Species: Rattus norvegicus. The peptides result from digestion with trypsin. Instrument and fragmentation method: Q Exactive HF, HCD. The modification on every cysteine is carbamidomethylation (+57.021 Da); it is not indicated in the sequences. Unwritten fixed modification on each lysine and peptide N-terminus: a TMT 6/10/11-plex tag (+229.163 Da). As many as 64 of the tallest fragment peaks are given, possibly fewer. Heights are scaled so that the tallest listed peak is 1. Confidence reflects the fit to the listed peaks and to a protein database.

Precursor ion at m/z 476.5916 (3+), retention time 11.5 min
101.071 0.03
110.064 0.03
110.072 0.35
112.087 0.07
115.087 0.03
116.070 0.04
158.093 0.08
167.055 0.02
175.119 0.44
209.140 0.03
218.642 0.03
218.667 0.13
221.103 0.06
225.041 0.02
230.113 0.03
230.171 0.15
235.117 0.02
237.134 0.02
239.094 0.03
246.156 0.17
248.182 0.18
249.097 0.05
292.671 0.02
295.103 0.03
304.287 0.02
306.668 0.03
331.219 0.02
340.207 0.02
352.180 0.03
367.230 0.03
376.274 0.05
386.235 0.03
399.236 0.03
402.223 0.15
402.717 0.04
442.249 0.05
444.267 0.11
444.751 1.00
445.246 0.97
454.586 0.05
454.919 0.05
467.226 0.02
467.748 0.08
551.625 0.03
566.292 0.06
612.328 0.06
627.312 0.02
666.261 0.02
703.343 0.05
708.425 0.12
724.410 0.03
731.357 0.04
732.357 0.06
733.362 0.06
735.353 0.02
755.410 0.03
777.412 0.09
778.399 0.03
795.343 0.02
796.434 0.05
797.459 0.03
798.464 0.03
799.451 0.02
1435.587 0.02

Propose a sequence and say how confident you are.
  TGSHIHVYER | 98%

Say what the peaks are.
175.12 is y1 +R, 467.23 is y3 +YE, 566.29 is y4 +V, 703.34 is y5 +H, 352.18 is y5(2+), 331.22 is b1 +T, 612.33 is b4 +GSH, 306.67 is b4(2+), 158.09 is y1-NH3, 110.07 is immonium H, 112.09 is immonium R-NH3, 230.17 is intact tag